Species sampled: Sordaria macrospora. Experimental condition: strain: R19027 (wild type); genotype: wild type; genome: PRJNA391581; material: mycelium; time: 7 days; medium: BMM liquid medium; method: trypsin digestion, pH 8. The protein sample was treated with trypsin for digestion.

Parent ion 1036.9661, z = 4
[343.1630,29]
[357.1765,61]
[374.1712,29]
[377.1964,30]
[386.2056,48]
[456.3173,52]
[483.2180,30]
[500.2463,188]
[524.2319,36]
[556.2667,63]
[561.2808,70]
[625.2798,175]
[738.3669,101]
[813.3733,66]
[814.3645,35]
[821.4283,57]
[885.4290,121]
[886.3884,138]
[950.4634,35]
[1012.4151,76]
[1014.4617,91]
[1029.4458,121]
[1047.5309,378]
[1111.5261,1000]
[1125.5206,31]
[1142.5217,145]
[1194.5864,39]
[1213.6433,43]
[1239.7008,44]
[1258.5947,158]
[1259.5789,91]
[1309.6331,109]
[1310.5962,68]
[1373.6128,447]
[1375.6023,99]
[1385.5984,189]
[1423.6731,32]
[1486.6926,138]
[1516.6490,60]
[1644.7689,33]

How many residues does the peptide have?
It has 37 residues.

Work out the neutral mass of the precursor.
4143.835 Da, where the mass equals 4 times (m/z − 1.00728).

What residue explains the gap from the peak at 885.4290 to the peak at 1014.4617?
A gap of 129.0327 fits glutamate (E), residue mass 129.0426.

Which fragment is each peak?
| m/z | ion |
|---|---|
| 377.1964 | y3 +MAR |
| 524.2319 | y4 +M[Oxidation] |
| 625.2798 | y5 +T |
| 738.3669 | y6 +L |
| 885.4290 | y7 +F |
| 1014.4617 | y8 +E |
| 1111.5261 | y9 +P |
| 556.2667 | y9++ |
| 1258.5947 | y10 +F |
| 1373.6128 | y11 +D |
| 1486.6926 | y12 +I |
| 1644.7689 | y14 +GT |
| 386.2056 | b4 |
| 500.2463 | b5 +N |
| 813.3733 | b8 +PSE |
| 1029.4458 | b10 +SE |
| 1142.5217 | b11 +L |
| 1385.5984 | b13 +QD |
| 1516.6490 | b14 +M |
| 561.2808 | y5-CH4SO |
| 821.4283 | y7-CH4SO |
| 1047.5309 | y9-CH4SO |
| 483.2180 | b5-NH3 |
| 1012.4151 | b10-NH3 |
| 1125.5206 | b11-NH3 |
| 343.1630 | internal-NEV |
| 357.1765 | internal-LQD |
| 374.1712 | internal-FPE |

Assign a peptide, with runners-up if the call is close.
SLGQNPSESELQDMINEVDADNNGTIDFPEFLTM[Oxidation]MAR
Confidence in the match: 90%
Lower-ranked matches: SLGQNPSESELQDMINEVDADNNGTIDFPEFLTMM[Oxidation]AR (confidence 5%)
The site of the modification is ambiguous.

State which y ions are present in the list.
y3, y4, y5, y6, y7, y8, y9, y10, y11, y12 and y14.

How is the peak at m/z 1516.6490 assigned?
Peak at m/z 1516.6490, assigned b14: the first 14 residues (SLGQNPSESELQDM), charge 1+.

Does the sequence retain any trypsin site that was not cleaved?
Count: 0.

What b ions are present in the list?
b4, b5, b8, b10, b11, b13 and b14.